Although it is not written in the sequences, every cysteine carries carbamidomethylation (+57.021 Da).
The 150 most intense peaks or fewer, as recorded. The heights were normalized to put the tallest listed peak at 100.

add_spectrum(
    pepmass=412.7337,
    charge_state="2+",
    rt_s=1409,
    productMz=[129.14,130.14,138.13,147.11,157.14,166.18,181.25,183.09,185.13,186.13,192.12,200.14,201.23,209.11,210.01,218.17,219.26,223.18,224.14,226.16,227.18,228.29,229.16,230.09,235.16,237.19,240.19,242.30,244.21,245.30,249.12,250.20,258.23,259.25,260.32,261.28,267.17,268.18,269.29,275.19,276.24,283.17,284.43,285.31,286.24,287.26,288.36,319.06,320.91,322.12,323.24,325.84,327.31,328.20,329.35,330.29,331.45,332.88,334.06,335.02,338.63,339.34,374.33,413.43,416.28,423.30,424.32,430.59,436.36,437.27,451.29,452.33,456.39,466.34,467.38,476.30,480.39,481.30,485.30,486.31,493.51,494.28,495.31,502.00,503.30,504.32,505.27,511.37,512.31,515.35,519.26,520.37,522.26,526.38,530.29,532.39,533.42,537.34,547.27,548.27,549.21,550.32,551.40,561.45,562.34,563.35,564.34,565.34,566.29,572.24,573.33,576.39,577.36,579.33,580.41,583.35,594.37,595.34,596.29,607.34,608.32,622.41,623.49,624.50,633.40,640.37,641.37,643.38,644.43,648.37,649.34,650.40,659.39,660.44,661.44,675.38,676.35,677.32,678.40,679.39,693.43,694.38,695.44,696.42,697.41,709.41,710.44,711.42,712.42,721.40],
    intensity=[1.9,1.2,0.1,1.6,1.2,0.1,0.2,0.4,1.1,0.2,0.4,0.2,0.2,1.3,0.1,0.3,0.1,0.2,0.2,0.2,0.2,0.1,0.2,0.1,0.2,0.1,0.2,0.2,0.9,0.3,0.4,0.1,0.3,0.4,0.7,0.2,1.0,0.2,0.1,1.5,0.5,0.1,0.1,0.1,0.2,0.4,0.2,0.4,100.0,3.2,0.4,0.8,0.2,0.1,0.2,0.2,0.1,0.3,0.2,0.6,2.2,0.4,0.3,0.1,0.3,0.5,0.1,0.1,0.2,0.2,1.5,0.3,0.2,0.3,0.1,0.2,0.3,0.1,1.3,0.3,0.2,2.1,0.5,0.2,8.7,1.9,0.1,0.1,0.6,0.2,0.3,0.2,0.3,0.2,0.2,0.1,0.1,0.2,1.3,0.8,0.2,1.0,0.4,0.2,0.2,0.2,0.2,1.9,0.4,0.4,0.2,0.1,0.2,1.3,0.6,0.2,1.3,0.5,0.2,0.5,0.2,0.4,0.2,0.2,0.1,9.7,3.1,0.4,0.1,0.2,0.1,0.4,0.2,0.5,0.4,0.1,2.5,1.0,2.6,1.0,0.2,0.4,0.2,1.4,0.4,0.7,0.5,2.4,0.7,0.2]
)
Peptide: LAHEVGAK
Estimated confidence: almost certain, 99%
Elemental formula: C36H61N11O11
Error: -2.9 ppm
Intensity explained: 67%
Precursor neutral mass: 823.453 Da
Residues whose order the peaks leave open: E4-A7
Ions assigned: 503.30 y5 | 640.37 y6 | 320.91 y6^2+ | 711.42 y7 | 678.40 b7 | 504.32 y5 M+1 | 641.37 y6 M+1 | 679.39 b7 M+1 | 712.42 y7 M+1

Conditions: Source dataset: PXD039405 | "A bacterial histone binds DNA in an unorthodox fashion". Digestion enzyme: trypsin. These are CID spectra. Expect fragment mass errors of up to 0.5 m/z.